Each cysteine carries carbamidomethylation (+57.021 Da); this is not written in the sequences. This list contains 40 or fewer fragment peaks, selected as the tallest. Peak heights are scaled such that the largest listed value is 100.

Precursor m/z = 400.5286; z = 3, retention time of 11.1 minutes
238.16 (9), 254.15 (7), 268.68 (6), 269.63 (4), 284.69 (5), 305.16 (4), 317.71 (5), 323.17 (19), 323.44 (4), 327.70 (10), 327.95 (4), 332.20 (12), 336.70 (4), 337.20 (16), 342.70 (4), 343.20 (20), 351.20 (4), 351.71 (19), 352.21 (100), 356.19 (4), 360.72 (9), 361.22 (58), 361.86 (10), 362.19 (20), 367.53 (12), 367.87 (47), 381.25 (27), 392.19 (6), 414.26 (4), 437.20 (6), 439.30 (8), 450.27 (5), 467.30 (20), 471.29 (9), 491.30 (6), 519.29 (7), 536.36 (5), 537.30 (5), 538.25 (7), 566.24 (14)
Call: CNR[Label:13C(6)]EPS[Phospho]K[Label:2H(4)]GR[Label:13C(6)]
Probability correct: 0.95
Formula: C30[13C]12H71[2H]4N18O18PS; Backbone bonds with an ion: 3 of 8; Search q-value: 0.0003; Source protein: A-kinase anchor protein 17A (AKAP17A, Q02040); Residues: 579-587; Organism: Homo sapiens; Order taken from the database: C1-R3, P5-K7, G8-R9
Ion assignments: y2 238.16; b3 437.20; b4 566.24; y4-98 439.30; y5-98 536.36; y5-98(2+) 268.68; y7-98(2+) 414.26; y8-98(2+) 471.29; a4 538.25; p-98(3+) 367.87

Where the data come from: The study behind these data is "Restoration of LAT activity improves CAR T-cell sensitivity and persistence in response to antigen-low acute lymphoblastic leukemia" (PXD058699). Material from Homo sapiens was analysed. Proteins were digested with trypsin. The spectra come from Q Exactive HF-X, and fragmentation was by HCD.